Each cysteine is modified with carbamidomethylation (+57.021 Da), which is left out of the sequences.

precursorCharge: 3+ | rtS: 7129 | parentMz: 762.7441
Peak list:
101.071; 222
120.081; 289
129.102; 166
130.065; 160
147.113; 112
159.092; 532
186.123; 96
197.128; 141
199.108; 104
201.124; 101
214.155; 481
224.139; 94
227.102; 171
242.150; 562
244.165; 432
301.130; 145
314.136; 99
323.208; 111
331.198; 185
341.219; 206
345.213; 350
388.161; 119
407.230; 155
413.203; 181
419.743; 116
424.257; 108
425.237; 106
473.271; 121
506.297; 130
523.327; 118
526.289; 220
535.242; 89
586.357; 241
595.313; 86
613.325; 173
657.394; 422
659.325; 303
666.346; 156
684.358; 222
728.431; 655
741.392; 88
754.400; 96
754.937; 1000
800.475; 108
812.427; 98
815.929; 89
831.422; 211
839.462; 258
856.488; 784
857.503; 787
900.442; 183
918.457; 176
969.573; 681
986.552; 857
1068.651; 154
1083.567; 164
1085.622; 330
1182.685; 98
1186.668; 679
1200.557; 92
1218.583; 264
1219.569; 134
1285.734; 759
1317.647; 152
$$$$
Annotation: 147.113 = y1 +K | 244.165 = y2 +P | 345.213 = y3 +T | 473.271 = y4 +Q | 586.357 = y5 +L | 657.394 = y6 +A | 728.431 = y7 +A | 856.488 = y8 +Q | 969.573 = y9 +L | 1068.651 = y10 +V | 1182.685 = y11 +N | 227.102 = b2 +PE | 314.136 = b3 +S | 413.203 = b4 +V | 526.289 = b5 +L | 613.325 = b6 +S | 684.358 = b7 +A | 831.422 = b8 +F | 918.457 = b9 +S | 1218.583 = b11 +WN | 1317.647 = b12 +V | 129.102 = y1-H2O | 839.462 = y8-NH3 | 419.743 = y8-H2O²⁺ | 595.313 = b6-H2O | 666.346 = b7-H2O | 900.442 = b9-H2O | 1200.557 = b11-H2O | 199.108 = a2 | 201.124 = internal LS | 214.155 = internal LQ-CO | 242.150 = internal LQ | 301.130 = internal WN | 341.219 = internal VLQ | 388.161 = internal SWN | 101.071 = imm Q | 120.081 = imm F | 159.092 = imm W
Top candidate: PESVLSAFSWNVLQAALQTPK
Estimated confidence: 99%
Close rivals: -
Calculated monoisotopic mass: 2285.2056 Da
Error: +2.1 ppm
Matched intensity: 58%
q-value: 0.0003
Measured neutral mass: 2285.210 Da
Specificity: one end was not made by the enzyme

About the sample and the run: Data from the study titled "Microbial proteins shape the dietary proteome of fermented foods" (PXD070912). Experimental condition: material: tempeh; extract: SDS lysate, S-Trap tryptic peptides. Proteins were cut into peptides with trypsin. MS instrument: Orbitrap Exploris 480 | fragmentation: HCD.